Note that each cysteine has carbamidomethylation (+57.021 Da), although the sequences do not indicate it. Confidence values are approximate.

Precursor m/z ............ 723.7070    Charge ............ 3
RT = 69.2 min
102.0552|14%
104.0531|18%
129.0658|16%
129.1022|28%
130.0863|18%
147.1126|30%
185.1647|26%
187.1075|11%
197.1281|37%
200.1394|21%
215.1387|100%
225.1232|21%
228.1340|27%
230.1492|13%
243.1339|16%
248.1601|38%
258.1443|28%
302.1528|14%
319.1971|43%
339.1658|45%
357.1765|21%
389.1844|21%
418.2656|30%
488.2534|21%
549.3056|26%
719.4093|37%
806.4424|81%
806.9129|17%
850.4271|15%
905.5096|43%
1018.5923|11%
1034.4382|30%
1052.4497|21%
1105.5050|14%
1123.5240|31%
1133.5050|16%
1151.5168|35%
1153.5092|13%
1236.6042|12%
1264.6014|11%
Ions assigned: y1 +K = 147.1126; y2 +T = 248.1601; y3 +A = 319.1971; y4 +V = 418.2656; y5 +M = 549.3056; y7 +GL = 719.4093; y8 +S = 806.4424; y9 +V = 905.5096; y10 +I = 1018.5923; y16++ = 806.9129; y17++ +S = 850.4271; b2 +EI = 243.1339; b3 +N = 357.1765; b10 = 1052.4497; b11 +V = 1151.5168; b12 +I = 1264.6014; y1-H2O = 129.1022; y1-NH3 = 130.0863; y2-H2O = 230.1492; b2-H2O = 225.1232; b3-H2O = 339.1658; b10-H2O = 1034.4382; b11-H2O = 1133.5050; a1 = 102.0552; a2 = 215.1387; a11 = 1123.5240; a12 = 1236.6042; internal SV = 187.1075; internal IN-CO = 200.1394; internal IN = 228.1340; internal SGL = 258.1443; internal GLM = 302.1528; internal SGLM = 389.1844; immonium M = 104.0531
Match: EINLSPDSSSVIVSGLMVATK, carrying a sodium ion in place of a proton (+21.982 Da) at an undetermined site (probable)
Protein: Fibronectin (Fn1, P11276) | Position in protein: 1857-1877

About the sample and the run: Taxon: Mus musculus. Conditions of this sample: strain: CD1; material: plasma; extract: heparin-bound fraction; health: normal pancreas. Digest: trypsin. The experiment used Q Exactive as its mass spectrometer.